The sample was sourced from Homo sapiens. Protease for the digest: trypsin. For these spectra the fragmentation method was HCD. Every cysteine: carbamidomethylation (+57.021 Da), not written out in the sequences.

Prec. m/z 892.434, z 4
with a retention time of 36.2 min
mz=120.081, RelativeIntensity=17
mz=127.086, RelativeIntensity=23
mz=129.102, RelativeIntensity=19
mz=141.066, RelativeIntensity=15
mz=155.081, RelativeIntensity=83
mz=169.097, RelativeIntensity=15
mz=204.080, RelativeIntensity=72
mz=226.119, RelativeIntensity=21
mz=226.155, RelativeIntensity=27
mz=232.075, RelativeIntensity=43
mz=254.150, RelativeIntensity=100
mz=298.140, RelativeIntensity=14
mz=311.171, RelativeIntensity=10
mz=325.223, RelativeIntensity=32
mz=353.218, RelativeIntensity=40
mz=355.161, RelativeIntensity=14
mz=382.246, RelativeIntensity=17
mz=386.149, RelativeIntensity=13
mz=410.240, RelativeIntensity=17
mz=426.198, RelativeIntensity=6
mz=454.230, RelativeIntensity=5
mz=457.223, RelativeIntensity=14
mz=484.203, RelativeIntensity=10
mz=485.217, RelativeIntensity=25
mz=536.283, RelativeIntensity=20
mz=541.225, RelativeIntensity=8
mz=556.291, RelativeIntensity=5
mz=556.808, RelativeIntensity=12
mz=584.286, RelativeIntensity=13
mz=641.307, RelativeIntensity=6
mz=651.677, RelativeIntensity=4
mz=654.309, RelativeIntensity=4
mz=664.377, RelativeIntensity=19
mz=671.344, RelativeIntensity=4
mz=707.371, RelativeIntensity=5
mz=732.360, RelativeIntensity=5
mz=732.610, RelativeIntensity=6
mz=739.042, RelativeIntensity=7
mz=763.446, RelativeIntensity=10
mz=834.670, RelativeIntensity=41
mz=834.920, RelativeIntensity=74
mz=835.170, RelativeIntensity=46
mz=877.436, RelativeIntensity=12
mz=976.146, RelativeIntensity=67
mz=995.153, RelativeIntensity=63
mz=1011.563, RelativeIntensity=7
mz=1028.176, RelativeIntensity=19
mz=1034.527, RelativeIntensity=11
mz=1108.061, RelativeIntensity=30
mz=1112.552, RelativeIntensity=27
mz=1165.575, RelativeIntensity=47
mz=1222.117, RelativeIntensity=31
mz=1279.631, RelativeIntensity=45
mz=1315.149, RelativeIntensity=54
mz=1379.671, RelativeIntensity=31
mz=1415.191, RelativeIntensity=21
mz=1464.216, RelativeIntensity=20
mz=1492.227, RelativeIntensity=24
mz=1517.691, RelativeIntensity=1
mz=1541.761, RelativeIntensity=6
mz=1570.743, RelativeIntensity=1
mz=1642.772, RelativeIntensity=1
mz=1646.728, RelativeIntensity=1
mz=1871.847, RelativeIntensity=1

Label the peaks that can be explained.
254.150: int(PGV); 155.081: int(PG); 834.920: y30⁴⁺ iso1; 204.080: a2; 976.146: y25³⁺; 995.153: y26³⁺; 1315.149: y22²⁺; 1165.575: y19²⁺; 835.170: y30⁴⁺ iso2; 1279.631: y21²⁺; 232.075: b2; 834.670: y30⁴⁺; 353.218: int(PGVV); 1222.117: y20²⁺; 1379.671: y23²⁺; 1108.061: y18²⁺; 1112.552: y30³⁺; 485.217: b5; 1492.227: y26²⁺; 127.086: int(PG-CO); 1415.191: y24²⁺; 226.119: int(APG); 536.283: y4; 1028.176: y27³⁺; 664.377: y5; 120.081: imm. F; 410.240: int(PGVVG); 169.097: int(AP); 355.161: int(GPAE); 298.140: int(PAE); 457.223: a5; 584.286: b6; 386.149: b4; 556.808: y9²⁺; 1034.527: y17²⁺; 763.446: y6; 484.203: int(PAEAD); 739.042: y18³⁺; 1011.563: y8; 1541.761: y27²⁺; 641.307: b7; 556.291: a6; 671.344: y11²⁺; 651.677: y16³⁺; 1570.743: y13

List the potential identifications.
1. CAPGVVGPAEADIDFDIIRNDNDTFTVKYTPR (high, 99%)